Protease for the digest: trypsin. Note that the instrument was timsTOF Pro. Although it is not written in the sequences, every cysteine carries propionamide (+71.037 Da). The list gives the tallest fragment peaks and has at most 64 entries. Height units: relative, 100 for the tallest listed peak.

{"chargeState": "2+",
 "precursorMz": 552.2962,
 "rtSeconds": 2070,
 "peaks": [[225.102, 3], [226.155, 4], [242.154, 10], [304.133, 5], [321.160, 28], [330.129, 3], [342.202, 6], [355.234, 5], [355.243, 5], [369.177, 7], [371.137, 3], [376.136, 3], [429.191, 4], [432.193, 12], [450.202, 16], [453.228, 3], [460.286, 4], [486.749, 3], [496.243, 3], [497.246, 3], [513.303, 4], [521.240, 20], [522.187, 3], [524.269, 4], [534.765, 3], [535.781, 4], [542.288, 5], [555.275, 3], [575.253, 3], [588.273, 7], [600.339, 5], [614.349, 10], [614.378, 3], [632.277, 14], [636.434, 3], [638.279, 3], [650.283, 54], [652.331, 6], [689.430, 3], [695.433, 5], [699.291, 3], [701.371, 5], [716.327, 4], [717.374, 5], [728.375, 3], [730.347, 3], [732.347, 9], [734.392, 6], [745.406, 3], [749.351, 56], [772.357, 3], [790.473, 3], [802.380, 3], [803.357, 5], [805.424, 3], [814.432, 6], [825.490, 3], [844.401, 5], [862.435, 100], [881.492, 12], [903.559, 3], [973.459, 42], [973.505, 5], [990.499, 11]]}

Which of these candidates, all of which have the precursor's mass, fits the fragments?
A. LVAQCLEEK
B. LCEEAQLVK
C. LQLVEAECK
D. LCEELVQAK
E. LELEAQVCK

C: LQLVEAECK. Counting the matched b and y ions gives 1 for A, 1 for B, 8 for C, 1 for D and 2 for E.

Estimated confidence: 0.99
Fragment ions: 304.133 y2-NH3, 321.160 y2, 330.129 int. EAE, 342.202 int. LVE, 355.234 b3, 432.193 y3-H2O, 450.202 y3, 486.749 y8-H2O^2, 521.240 y4, 632.277 y5-H2O, 650.283 y5, 749.351 y6, 862.435 y7, 973.459 y8-NH3, 990.499 y8